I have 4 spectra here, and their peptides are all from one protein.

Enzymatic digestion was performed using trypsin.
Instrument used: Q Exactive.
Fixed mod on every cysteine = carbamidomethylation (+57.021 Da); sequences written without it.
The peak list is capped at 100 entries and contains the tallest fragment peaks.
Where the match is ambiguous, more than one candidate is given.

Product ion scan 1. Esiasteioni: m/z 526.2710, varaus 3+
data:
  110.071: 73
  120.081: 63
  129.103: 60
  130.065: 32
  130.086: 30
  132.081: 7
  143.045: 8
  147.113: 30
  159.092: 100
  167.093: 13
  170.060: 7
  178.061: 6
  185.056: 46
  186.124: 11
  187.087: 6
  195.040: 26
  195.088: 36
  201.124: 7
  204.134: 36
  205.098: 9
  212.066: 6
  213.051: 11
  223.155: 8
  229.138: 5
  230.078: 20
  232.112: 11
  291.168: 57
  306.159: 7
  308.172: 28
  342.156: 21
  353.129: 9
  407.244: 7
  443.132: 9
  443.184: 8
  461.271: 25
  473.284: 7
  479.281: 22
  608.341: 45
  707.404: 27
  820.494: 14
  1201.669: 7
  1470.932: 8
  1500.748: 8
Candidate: DNWFGHLVFGLSGK
How sure: 0.99
Ions assigned: 147.11 (y(1)+), 204.13 (y(2)+), 291.17 (y(3)+), 461.27 (y(5)+), 608.34 (y(6)+), 707.40 (y(7)+), 820.49 (y(8)+), 479.28 (y(9)++), 230.08 (b(2)+), 129.10 (y(1)-H2O+), 130.09 (y(1)-NH3+), 186.12 (y(2)-H2O+), 212.07 (b(2)-H2O+), 213.05 (b(2)-NH3+), 167.09 (internal GH-CO), 195.09 (internal GH), 201.12 (internal LS), 205.10 (internal FG), 308.17 (internal GHL), 342.16 (internal FGH), 110.07 (imm(H)), 120.08 (imm(F)), 159.09 (imm(W))

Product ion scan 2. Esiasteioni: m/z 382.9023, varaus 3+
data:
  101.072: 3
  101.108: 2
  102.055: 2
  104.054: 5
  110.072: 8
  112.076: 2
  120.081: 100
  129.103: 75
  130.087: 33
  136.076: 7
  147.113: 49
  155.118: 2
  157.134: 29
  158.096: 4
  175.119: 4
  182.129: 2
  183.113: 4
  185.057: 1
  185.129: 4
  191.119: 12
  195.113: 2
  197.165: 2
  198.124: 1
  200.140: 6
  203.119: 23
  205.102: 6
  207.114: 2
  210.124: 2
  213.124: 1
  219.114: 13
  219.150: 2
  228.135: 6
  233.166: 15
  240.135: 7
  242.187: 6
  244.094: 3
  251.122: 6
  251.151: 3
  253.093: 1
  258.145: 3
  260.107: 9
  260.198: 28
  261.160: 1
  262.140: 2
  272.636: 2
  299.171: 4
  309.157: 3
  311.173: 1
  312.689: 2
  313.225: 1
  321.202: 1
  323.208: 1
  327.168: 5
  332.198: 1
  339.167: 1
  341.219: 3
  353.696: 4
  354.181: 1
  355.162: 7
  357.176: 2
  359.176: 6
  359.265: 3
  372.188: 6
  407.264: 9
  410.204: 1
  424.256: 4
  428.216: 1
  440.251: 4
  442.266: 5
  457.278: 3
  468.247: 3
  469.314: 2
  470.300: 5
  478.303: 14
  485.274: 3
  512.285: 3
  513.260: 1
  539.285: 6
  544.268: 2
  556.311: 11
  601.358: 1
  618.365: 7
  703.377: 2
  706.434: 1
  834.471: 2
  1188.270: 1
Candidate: AIKENIAFIK
How sure: 0.99
Ions assigned: 147.11 (y(1)+), 260.20 (y(2)+), 407.26 (y(3)+), 478.30 (y(4)+), 834.47 (y(7)+), 185.13 (b(2)+), 313.23 (b(3)+), 442.27 (b(4)+), 556.31 (b(5)+), 129.10 (y(1)-H2O+), 130.09 (y(1)-NH3+), 242.19 (y(2)-H2O+), 424.26 (b(4)-H2O+), 213.12 (b(4)-NH3++), 539.29 (b(5)-NH3+), 157.13 (a(2)+), 191.12 (internal AF-CO), 200.14 (internal NI-CO), 219.11 (internal AF), 228.14 (internal NI), 233.17 (internal FI-CO), 240.14 (internal KE-H2O), 244.09 (internal EN), 258.15 (internal KE), 261.16 (internal FI), 299.17 (internal NIA), 332.20 (internal IAF), 339.17 (internal ENI-H2O), 357.18 (internal ENI), 372.19 (internal KEN), 428.22 (internal ENIA), 485.27 (internal IKEN), 101.11 (imm(K)), 102.06 (imm(E)), 120.08 (imm(F))

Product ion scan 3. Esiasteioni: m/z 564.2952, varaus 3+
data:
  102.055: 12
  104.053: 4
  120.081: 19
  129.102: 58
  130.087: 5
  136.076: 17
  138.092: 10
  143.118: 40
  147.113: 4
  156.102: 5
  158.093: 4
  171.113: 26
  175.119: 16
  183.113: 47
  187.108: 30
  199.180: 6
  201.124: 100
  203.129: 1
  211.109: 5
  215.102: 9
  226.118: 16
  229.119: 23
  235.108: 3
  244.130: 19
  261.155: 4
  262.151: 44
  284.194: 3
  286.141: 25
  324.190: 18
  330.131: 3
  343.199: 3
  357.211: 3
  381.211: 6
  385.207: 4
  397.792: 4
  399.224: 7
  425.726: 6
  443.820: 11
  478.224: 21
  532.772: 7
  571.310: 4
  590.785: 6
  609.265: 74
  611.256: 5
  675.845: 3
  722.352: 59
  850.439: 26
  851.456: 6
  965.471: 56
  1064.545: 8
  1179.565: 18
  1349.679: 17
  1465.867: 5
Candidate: EVLGIDVDKIMSESR
How sure: 0.99
Ions assigned: 175.12 (y(1)+), 262.15 (y(2)+), 478.22 (y(4)+), 609.27 (y(5)+), 722.35 (y(6)+), 850.44 (y(7)+), 425.73 (y(7)++), 965.47 (y(8)+), 1064.55 (y(9)+), 532.77 (y(9)++), 1179.57 (y(10)+), 1349.68 (y(12)+), 229.12 (b(2)+), 399.22 (b(4)+), 158.09 (y(1)-NH3+), 211.11 (b(2)-H2O+), 324.19 (b(3)-H2O+), 381.21 (b(4)-H2O+), 102.06 (a(1)+), 201.12 (a(2)+), 143.12 (internal LG-CO), 171.11 (internal LG), 187.11 (internal DV-CO), 215.10 (internal DV), 244.13 (internal DK), 286.14 (internal GID), 330.13 (internal DVD), 343.20 (internal VDK), 357.21 (internal DKI), 385.21 (internal GIDV), 104.05 (imm(M))

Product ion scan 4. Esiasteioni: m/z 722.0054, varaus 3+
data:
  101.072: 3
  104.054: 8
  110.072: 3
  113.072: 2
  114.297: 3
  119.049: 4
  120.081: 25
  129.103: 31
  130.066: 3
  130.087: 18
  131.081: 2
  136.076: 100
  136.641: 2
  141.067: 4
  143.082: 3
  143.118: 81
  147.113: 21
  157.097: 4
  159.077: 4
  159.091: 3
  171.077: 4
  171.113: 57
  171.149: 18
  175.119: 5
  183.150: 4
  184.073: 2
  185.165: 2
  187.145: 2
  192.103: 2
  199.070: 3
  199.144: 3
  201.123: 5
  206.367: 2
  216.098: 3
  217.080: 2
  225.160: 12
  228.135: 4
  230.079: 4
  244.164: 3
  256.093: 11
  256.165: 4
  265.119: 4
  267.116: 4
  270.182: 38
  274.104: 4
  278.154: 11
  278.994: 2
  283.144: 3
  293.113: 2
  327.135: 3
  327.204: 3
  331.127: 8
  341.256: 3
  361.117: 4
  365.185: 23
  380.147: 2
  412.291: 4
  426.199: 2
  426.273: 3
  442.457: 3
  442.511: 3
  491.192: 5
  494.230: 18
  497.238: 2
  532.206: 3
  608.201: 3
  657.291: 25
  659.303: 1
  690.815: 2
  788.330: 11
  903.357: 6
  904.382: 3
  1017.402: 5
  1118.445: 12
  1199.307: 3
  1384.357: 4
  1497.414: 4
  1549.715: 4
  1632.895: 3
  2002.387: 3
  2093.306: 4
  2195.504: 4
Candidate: GIVVGLGTDAYTNDMYESMK
How sure: 0.99
Ions assigned: 147.11 (y(1)+), 278.15 (y(2)+), 365.19 (y(3)+), 494.23 (y(4)+), 657.29 (y(5)+), 788.33 (y(6)+), 903.36 (y(7)+), 1017.40 (y(8)+), 1118.45 (y(9)+), 171.11 (b(2)+), 270.18 (b(3)+), 426.27 (b(5)+), 129.10 (y(1)-H2O+), 130.09 (y(1)-NH3+), 143.12 (a(2)+), 131.08 (internal GT-CO), 141.07 (internal GT-H2O), 157.10 (internal VG), 159.08 (internal GT), 171.15 (internal VV-CO), 199.07 (internal TD-H2O), 199.14 (internal VV), 216.10 (internal TN), 217.08 (internal TD), 228.14 (internal GLG), 230.08 (internal ND), 256.09 (internal GTD-H2O), 256.17 (internal VVG), 265.12 (internal YT), 274.10 (internal GTD), 293.11 (internal YE), 327.20 (internal VGLG), 331.13 (internal TND), 361.12 (internal NDM), 380.15 (internal YES), 104.05 (imm(M)), 136.08 (imm(Y))

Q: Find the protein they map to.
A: Aminohydrolase SsnA (ssnA, A0A0B7GW06, Treponema phagedenis).

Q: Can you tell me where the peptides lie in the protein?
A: AIKENIAFIK (169-178), GIVVGLGTDAYTNDMYESMK (302-321), DNWFGHLVFGLSGK (386-399), EVLGIDVDKIMSESR (416-430).

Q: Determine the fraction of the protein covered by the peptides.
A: 59 of 440 residues; coverage 13%.